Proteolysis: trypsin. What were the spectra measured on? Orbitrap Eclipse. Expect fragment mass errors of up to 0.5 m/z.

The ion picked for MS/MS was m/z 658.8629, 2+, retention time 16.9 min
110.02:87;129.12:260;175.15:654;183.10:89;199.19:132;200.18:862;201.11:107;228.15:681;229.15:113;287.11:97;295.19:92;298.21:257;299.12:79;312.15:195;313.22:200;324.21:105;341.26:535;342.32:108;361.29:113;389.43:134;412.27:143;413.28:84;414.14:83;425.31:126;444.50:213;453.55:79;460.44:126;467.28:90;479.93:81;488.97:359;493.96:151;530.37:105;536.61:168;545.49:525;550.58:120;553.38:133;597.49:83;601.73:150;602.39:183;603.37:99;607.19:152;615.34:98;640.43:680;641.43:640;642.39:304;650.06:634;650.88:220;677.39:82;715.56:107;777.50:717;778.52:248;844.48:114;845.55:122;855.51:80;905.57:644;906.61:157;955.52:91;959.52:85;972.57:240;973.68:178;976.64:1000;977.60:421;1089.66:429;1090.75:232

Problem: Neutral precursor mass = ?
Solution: 1315.711 Da, the result of (m/z minus 1.00728) times 2.

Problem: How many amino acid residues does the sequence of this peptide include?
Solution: The peptide is 11 residues long.

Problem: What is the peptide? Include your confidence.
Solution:
- NLLAQHSQIHR	confident

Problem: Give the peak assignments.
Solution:
175.15,y(1)
312.15,y(2)
425.31,y(3)
553.38,y(4)
640.43,y(5)
777.50,y(6)
389.43,y(6)^2
905.57,y(7)
453.55,y(7)^2
976.64,y(8)
488.97,y(8)^2
1089.66,y(9)
545.49,y(9)^2
228.15,b(2)
341.26,b(3)
412.27,b(4)
677.39,b(6)
295.19,y(2)-NH3
959.52,y(8)-NH3
324.21,b(3)-NH3
200.18,a(2)
313.22,a(3)
650.06,precursor-H2O^2
110.02,imm. H
778.52,y(6) isotope
906.61,y(7) isotope
977.60,y(8) isotope
1090.75,y(9) isotope

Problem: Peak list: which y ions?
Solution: y1, y2, y3, y4, y5, y6, y7, y8 and y9.

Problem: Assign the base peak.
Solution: The m/z 976.64 peak is y(8), meaning the last 8 residues (AQHSQIHR), charge 1+.